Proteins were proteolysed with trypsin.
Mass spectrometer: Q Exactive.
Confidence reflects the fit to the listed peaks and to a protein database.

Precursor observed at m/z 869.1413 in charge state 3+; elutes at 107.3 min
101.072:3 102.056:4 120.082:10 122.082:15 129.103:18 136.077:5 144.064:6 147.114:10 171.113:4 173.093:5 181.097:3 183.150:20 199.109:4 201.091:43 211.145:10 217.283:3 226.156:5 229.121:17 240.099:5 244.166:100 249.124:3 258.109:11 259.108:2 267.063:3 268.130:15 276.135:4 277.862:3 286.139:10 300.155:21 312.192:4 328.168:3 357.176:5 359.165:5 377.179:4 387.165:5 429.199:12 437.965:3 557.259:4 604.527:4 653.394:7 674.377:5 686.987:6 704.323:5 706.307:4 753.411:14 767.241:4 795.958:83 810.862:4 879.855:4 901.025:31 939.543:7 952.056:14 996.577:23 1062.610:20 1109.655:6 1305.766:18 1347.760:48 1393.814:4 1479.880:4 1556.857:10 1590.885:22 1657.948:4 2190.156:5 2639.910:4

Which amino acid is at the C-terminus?
K, that is, lysine.

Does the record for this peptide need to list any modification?
No, none to report.

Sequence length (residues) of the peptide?
It contains 24 residues.

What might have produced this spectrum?
AEVEQFTPIPTSPVLGPIKIEDPK
ID confidence: confident

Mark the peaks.
147.114 → y1
244.166 → y2
939.543 → y8
996.577 → y9
1109.655 → y10
1305.766 → y12
653.394 → y12 2+
1590.885 → y15
795.958 → y15 2+
901.025 → y17 2+
300.155 → b3
429.199 → b4
557.259 → b5
704.323 → b6
129.103 → y1-H2O
226.156 → y2-H2O
173.093 → a2
171.113 → int(LG)
181.097 → int(TP-H2O)
183.150 → int(PI-CO)
199.109 → int(TP)
211.145 → int(PI)
240.099 → int(EQ-H2O)
249.124 → int(FT)
258.109 → int(EQ)
268.130 → int(PTS-H2O)
276.135 → int(QF)
286.139 → int(PTS)
312.192 → int(TPI)
357.176 → int(VEQ)
377.179 → int(QFT)
101.072 → Imm-Q
102.056 → Imm-E
120.082 → Imm-F